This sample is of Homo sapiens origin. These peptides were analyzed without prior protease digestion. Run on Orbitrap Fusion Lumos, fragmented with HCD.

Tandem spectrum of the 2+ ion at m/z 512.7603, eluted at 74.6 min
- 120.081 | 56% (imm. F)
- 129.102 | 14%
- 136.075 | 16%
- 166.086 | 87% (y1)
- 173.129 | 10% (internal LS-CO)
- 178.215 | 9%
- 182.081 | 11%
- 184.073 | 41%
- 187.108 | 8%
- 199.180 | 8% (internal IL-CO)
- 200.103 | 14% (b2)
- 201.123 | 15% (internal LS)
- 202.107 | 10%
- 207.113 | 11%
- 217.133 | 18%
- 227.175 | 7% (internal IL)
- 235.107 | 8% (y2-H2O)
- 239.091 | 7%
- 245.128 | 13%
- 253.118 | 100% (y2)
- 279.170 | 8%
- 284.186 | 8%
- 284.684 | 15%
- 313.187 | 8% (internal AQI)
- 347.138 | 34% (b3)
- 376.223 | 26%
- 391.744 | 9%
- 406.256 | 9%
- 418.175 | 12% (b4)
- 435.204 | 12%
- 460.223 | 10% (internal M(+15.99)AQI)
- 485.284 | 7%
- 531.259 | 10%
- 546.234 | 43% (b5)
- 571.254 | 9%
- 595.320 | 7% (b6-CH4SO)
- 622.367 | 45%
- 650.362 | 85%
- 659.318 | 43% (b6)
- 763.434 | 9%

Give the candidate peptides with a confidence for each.
AQM(+15.99)AQILSF (prob. 99%)

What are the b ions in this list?
b2, b3, b4, b5 and b6.

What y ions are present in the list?
y1 and y2.

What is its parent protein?
Serpin B6 (SERPINB6, P35237), residues 51 to 59.

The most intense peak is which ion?
The ion y2 gives the peak at m/z 253.118; it corresponds to the last 2 residues (SF), charge 1+.